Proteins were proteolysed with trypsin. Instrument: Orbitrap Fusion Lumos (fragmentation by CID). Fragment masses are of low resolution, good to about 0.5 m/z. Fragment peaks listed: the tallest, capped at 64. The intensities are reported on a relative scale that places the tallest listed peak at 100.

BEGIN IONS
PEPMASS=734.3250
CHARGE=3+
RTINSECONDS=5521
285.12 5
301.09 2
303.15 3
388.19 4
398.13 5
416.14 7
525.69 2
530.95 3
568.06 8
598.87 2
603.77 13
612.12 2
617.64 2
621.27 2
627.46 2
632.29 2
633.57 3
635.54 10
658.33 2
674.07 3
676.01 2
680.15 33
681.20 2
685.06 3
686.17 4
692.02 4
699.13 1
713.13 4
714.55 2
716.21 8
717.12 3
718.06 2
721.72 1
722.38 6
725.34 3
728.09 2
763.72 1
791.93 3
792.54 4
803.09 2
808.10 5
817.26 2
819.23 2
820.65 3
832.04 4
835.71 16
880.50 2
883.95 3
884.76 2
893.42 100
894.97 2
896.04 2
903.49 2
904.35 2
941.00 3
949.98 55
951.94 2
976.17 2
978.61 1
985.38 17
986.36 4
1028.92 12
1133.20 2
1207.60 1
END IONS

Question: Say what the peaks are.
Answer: y4 at 568.06 | y9²⁺ at 635.54 | y13²⁺ at 835.71 | y14²⁺ +D at 893.42 | y15²⁺ +I at 949.98 | y16²⁺ +A at 985.38 | y17²⁺ +S at 1028.92 | b4 at 303.15 | b5 +I at 416.14 | b6 +D at 530.95 | b5-H2O at 398.13

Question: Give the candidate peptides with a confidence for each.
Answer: SGSAIDSISLHWDTYPSHC[+125.0477]
Assignment confidence: near certain, 99%
Lower-ranked matches: none found

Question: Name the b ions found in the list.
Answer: b4, b5 and b6.